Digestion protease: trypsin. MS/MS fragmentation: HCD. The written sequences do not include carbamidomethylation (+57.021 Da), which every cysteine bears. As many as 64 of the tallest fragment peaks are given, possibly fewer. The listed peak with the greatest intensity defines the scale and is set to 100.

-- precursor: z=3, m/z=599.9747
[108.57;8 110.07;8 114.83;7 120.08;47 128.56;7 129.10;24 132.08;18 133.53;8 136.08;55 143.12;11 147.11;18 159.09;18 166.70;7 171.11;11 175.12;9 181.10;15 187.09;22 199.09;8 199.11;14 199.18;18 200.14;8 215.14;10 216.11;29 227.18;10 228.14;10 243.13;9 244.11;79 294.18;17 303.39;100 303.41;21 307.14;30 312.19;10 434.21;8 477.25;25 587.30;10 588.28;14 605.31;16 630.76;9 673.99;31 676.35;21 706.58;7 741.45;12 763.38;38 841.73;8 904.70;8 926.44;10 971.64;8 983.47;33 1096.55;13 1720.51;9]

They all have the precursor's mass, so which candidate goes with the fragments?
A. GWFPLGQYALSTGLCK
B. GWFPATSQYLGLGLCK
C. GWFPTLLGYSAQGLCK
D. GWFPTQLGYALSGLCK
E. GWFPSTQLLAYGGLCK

C, peptide GWFPTLLGYSAQGLCK.

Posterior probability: 99%
Ions assigned:
  120.08 imm F
  129.10 y1-H2O
  136.08 imm Y
  143.12 int(LG-CO)
  147.11 y1
  159.09 imm W
  171.11 int(LG)
  181.10 int(PT-H2O)
  199.11 int(PT)
  199.18 int(LL-CO)
  215.14 int(TL)
  216.11 a2
  227.18 int(LL)
  244.11 b2
  294.18 int(PTL-H2O)
  307.14 y2
  312.19 int(PTL)
  477.25 y4
  588.28 y5-NH3
  605.31 y5
  676.35 y6
  763.38 y7
  926.44 y8
  983.47 y9
  1096.55 y10